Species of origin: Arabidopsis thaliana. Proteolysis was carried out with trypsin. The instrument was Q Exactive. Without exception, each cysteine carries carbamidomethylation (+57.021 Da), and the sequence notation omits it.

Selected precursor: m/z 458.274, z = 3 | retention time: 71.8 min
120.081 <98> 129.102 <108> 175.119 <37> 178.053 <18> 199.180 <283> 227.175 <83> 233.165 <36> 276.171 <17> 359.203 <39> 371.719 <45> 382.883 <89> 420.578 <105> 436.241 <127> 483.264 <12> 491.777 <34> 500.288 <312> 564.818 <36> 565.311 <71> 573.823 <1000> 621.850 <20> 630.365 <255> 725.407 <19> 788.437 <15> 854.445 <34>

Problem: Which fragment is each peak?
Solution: 120.081: F immonium, 175.119: y1, 199.180: a2, 227.175: b2, 276.171: internal-FK, 359.203: y3, 371.719: y6²⁺, 382.883: y9³⁺, 420.578: y10³⁺, 436.241: y7²⁺, 491.777: y8-NH3²⁺, 500.288: y8²⁺, 564.818: y9-H2O²⁺, 565.311: y9-NH3²⁺, 573.823: y9²⁺, 621.850: y10-NH3²⁺, 630.365: y10²⁺, 725.407: y6-NH3, 854.445: y7-NH3

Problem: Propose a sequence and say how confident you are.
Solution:
1. LLFKENLRPSR [secure]